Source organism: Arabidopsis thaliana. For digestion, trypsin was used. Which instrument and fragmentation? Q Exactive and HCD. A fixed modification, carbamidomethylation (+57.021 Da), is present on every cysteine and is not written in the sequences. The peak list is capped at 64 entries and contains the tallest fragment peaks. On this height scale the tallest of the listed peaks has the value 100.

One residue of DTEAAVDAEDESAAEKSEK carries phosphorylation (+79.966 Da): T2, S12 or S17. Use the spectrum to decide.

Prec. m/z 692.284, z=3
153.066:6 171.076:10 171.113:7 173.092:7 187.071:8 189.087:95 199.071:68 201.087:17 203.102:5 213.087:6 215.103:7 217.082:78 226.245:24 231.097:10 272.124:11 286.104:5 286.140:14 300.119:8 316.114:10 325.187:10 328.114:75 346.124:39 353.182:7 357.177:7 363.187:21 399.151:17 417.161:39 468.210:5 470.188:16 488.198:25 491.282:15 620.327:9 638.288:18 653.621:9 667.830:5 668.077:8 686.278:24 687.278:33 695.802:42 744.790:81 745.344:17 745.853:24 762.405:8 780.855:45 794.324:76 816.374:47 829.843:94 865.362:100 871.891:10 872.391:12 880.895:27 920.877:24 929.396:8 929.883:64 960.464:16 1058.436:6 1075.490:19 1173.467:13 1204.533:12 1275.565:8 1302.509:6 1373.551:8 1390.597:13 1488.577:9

So it is S12: DTEAAVDAEDES(ph)AAEKSEK. ion(s): y3 at 363.187, y4 at 491.282 and y5 at 620.327 | fits: S12 | does not fit: S17. With the modification on S12 there is a fit to y13++ at 744.790, y15++ at 829.843 and y16++ at 865.362; with it on T2 there is not.

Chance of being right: 99%
Interpreted peaks: y3 = 363.187, y4 = 491.282, y5 = 620.327, y7 = 762.405, y8 = 929.396, y9 = 1058.436, y10 = 1173.467, y11 = 1302.509, y12 = 1373.551, y12++ = 687.278, y13 = 1488.577, y13++ = 744.790, y14++ = 794.324, y15++ = 829.843, y16++ = 865.362, y17++ = 929.883, b2 = 217.082, b3 = 346.124, b4 = 417.161, b5 = 488.198, y3-H2O++ = 173.092, y9-H3PO4 = 960.464, y10-H3PO4 = 1075.490, y11-H3PO4 = 1204.533, y12-H3PO4 = 1275.565, y12-H3PO4++ = 638.288, y13-H3PO4 = 1390.597, y13-H3PO4++ = 695.802, y15-H3PO4++ = 780.855, y16-H3PO4++ = 816.374, y17-H3PO4++ = 880.895, y17-H2O++ = 920.877, b2-H2O = 199.071, b3-H2O = 328.114, b4-H2O = 399.151, b5-H2O = 470.188, a2 = 189.087, p-H2O+++ = 686.278, int(AV) = 171.113, int(DA) = 187.071, int(EA) = 201.087, int(TE-CO) = 203.102, int(TE-H2O) = 213.087, int(VD) = 215.103, int(TE) = 231.097, int(EAA) = 272.124, int(AVD) = 286.140, int(DAE) = 316.114, int(AAVD) = 357.177